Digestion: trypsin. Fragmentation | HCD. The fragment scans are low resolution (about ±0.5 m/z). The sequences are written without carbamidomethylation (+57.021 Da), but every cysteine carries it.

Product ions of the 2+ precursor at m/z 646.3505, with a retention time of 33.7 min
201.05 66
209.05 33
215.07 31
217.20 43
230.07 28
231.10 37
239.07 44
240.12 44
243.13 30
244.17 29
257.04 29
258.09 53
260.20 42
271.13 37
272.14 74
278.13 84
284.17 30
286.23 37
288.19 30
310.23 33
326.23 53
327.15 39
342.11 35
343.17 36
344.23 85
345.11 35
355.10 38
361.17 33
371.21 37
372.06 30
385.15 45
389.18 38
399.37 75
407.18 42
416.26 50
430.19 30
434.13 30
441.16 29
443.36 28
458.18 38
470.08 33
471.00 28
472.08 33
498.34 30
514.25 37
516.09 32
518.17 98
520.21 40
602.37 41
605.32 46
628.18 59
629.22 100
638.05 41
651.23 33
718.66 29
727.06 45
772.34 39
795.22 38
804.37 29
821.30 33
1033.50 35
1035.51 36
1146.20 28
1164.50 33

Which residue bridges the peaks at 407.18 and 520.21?
With a residue mass of 113.08, leucine or isoleucine (L/I) matches the gap of 113.03.

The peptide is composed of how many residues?
11 residues.

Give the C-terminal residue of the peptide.
Residue: lysine (K).

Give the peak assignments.
y2 at 278.13, y3 at 407.18, y4 at 520.21, y7 at 821.30, y9 at 1035.51, b2 at 257.04, b7 at 772.34, y2-18 at 260.20, y7-17 at 804.37, b2-18 at 239.07, b2-17 at 240.12, b3-17 at 355.10, a3 at 344.23, a4 or b8^2+ at 443.36

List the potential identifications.
KQDVSTLIEMK
Conf.: 0.99

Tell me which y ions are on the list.
y2, y3, y4, y7 and y9.

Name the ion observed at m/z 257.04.
The annotation at m/z 257.04 is b2, which stands for the first 2 residues (KQ), charge 1+.

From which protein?
3D-(3,5/4)-trihydroxycyclohexane-1,2-dione hydrolase (iolD, P42415), residues 583 to 593.